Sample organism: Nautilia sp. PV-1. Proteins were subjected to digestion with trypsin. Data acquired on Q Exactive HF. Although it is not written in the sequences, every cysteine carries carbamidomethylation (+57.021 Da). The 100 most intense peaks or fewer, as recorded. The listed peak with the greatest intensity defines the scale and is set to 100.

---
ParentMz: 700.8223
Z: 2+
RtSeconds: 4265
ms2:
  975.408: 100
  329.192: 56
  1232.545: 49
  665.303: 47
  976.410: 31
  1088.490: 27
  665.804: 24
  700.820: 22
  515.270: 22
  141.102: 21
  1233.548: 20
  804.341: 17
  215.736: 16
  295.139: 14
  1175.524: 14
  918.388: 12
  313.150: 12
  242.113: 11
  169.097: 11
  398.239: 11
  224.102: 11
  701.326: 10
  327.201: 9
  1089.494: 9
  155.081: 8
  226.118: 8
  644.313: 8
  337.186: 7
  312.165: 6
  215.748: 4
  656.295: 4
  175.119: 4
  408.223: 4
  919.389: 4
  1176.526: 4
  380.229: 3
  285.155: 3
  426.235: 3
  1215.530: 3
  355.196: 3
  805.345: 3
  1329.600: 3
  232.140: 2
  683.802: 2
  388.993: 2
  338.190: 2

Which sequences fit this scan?
APGSIGNCEWPGR
Posterior probability: 0.99

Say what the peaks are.
* 975.408 = y8
* 329.192 = y3
* 1232.545 = y11
* 665.303 = y12++
* 976.410 = y8 M+1
* 1088.490 = y9
* 665.804 = y12++ M+1
* 700.820 = prec++
* 515.270 = y4
* 141.102 = a2
* 1233.548 = y11 M+1
* 804.341 = y6
* 295.139 = b4-H2O
* 1175.524 = y10
* 918.388 = y7
* 313.150 = b4
* 242.113 = int PGS
* 169.097 = b2
* 398.239 = a5
* 224.102 = int PGS-H2O
* 701.326 = prec++ M+1
* 1089.494 = y9 M+1
* 155.081 = int PG
* 226.118 = b3
* 644.313 = y5
* 312.165 = y3-NH3
* 656.295 = y12-H2O++
* 175.119 = y1
* 408.223 = b5-H2O
* 919.389 = y7 M+1
* 1176.526 = y10 M+1
* 285.155 = a4
* 426.235 = b5
* 1215.530 = y11-NH3
* 355.196 = int PGSI
* 805.345 = y6 M+1
* 1329.600 = y12
* 232.140 = y2

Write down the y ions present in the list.
y1, y2, y3, y4, y5, y6, y7, y8, y9, y10, y11 and y12.

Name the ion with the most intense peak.
You are looking at y8 at m/z 975.408, which corresponds to the last 8 residues (GNCEWPGR), charge 1+.

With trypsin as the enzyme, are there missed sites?
No site was missed.

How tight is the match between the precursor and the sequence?
Calculated m/z: 700.8224; error: -0.2 ppm.